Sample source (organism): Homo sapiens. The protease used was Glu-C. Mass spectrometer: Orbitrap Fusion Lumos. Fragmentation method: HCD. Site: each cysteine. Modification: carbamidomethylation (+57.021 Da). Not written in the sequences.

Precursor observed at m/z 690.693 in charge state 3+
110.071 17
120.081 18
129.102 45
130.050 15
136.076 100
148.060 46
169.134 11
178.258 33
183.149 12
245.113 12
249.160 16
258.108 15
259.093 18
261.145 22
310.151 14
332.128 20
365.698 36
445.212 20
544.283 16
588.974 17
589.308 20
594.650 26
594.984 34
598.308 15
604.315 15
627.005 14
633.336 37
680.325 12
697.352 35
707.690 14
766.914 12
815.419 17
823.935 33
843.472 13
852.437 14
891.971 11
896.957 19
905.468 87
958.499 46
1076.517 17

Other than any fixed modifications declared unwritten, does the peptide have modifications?
The answer is no.

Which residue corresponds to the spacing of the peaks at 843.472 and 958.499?
Measured gap 115.027 versus residue mass 115.027: a match to aspartate (D).

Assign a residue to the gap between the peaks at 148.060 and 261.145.
Observed 113.085, residue mass 113.084, matched to leucine or isoleucine (L/I).

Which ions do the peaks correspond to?
Imm-F 120.08
y1-H2O 130.05
Imm-Y 136.08
y1 148.06
a2 249.16
y2 261.15
b6(2+) 365.70
b4-H2O 544.28
b5 633.34
b13(2+) 766.91
b14-NH3(2+) 815.42
b14(2+) 823.94
b7 843.47
b15-NH3(2+) 896.96
b15(2+) 905.47
b8 958.50

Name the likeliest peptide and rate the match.
LYREAPIDKKGNFNYIE
How sure: high
Next best: none